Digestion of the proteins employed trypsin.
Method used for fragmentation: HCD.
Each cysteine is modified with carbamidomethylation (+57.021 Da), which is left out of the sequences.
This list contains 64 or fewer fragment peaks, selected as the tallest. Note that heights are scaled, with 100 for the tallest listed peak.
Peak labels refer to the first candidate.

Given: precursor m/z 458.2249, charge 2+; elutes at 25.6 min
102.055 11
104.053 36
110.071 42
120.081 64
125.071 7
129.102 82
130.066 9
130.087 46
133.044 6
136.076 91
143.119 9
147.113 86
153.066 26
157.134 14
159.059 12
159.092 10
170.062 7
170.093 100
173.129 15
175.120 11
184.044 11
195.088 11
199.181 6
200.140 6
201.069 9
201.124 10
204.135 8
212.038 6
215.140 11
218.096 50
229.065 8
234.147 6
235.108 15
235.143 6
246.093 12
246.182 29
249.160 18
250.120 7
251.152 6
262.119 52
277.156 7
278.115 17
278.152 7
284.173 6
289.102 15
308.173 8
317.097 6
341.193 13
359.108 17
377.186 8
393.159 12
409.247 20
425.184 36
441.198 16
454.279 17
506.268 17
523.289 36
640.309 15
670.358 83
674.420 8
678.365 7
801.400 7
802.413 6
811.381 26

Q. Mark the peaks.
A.
- 147.113: y1+ +K
- 246.182: y2+ +V
- 409.247: y3+ +Y
- 523.289: y4+ +N
- 670.358: y5+ +F
- 801.400: y6+ +M
- 246.093: b2+ +NM
- 393.159: b3+ +F
- 129.102: y1-H2O+
- 130.087: y1-NH3+
- 506.268: y4-NH3+
- 229.065: b2-NH3+
- 218.096: a2+
- 250.120: int(NY-CO)
- 262.119: int(FN)
- 278.115: int(NY)
- 377.186: int(NYV)
- 425.184: int(FNY)
- 104.053: immonium M
- 120.081: immonium F
- 136.076: immonium Y

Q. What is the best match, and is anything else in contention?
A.
  NMFNYVK 0.99

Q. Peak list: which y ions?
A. y1, y2, y3, y4, y5 and y6.

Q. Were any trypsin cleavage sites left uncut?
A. No.

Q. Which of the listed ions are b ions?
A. b2 and b3.

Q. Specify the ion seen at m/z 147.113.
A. That's y1+ at m/z 147.113, in other words the last residue (K), charge 1+.